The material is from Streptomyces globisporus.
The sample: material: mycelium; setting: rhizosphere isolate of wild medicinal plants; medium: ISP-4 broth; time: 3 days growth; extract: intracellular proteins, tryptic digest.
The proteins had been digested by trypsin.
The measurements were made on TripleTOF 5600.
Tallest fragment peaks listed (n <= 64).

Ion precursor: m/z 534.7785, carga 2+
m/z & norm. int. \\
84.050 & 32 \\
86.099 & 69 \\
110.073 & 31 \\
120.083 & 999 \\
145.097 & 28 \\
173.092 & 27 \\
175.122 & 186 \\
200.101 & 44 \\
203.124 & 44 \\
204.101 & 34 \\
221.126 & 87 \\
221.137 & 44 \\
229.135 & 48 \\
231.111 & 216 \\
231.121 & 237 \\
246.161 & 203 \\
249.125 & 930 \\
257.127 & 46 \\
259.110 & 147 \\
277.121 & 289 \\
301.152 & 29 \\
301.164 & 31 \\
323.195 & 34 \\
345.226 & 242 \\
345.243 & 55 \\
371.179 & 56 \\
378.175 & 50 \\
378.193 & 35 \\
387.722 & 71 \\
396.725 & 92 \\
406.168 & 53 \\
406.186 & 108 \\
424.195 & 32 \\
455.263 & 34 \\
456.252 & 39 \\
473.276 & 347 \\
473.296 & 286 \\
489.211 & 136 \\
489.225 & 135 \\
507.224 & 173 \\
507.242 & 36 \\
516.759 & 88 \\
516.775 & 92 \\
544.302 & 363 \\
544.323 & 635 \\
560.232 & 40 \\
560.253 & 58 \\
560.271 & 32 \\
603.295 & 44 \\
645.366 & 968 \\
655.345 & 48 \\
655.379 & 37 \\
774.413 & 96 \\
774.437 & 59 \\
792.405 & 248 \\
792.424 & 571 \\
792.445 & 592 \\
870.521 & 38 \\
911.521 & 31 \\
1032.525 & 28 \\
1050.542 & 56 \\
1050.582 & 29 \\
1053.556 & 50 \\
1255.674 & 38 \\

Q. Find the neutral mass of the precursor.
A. 1067.542 Da = 2 × (m/z − 1.00728).

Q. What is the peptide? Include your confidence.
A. EFFTAQVAR
Est. probability: 99%
Next best: n/a

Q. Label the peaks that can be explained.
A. {"immonium F": 120.083, "internal TA-CO": 145.097, "internal TA": 173.092, "y1+": 175.122, "y2-NH3+": 229.135, "y2+": 246.161, "a2+": 249.125, "b2-H2O+": 259.110, "b2+": 277.121, "internal TAQ": 301.152, "y6++": 323.195, "y3+": 345.226, "y7-H2O++": 387.722, "y7++": 396.725, "b3-H2O+": 406.186, "b3+": 424.195, "y4-NH3+": 456.252, "y4+": 473.276, "b4-H2O+": 507.224, "y5+": 544.323, "y6+": 645.366, "y7-H2O+": 774.437, "y7+": 792.445}

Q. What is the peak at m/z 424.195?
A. Ion b3+ is the peak at m/z 424.195: the first 3 residues (EFF), charge 1+.

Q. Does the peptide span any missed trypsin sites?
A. Missed sites: 0.

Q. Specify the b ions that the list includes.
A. b2 and b3.

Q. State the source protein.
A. Isocitrate dehydrogenase [NADP] (SGL43_07311, A0ABM9H9B3), residues 234 to 242 (not unique: other genes encoding it, 1).